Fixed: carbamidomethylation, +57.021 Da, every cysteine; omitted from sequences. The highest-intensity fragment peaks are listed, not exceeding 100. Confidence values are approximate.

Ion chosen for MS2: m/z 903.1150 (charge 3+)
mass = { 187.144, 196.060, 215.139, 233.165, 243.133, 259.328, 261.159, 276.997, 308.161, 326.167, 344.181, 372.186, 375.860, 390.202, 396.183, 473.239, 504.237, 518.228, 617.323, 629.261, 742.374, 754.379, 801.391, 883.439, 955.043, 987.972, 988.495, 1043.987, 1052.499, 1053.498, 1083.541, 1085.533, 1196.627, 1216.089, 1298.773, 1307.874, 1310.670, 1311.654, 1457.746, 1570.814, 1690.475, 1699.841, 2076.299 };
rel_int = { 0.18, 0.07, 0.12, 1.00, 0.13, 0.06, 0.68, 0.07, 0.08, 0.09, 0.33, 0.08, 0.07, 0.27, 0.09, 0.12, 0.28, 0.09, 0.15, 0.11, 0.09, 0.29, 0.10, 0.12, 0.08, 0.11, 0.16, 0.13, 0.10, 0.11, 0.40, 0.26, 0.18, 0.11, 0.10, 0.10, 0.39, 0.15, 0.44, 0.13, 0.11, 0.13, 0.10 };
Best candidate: FLETLESGMELFNLSLEHLNENK
Est. probability: 98%
Runners-up: none in contention
Formula: C120H187N29O40S | Intensity explained: 72% | Cleavages seen: 14 of 22 | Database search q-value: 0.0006 | From protein: Alanine--tRNA ligase (alaS, A0AAE5P0A6) | Location: 353-375
Annotated peaks: 233.165 a2, 261.159 b2, 1457.746 y12, 1083.541 y9, 1310.670 y11, 344.181 internal-LET, 754.379 y6, 504.237 y4, 390.202 b3, 187.144 internal-TL-CO, 1196.627 y10, 617.323 y5, 1043.987 y18-NH3²⁺, 243.133 internal-LE, 1699.841 y14, 1570.814 y13, 883.439 y7, 215.139 internal-TL, 473.239 b4-H2O, 987.972 y17²⁺, 1052.499 y18²⁺, 372.186 b3-H2O

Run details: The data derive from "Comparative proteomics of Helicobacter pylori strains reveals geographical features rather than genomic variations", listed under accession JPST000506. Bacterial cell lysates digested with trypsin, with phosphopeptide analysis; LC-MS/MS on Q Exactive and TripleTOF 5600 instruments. Conditions of this sample: organism: Helicobacter pylori. Proteins were subjected to digestion with trypsin.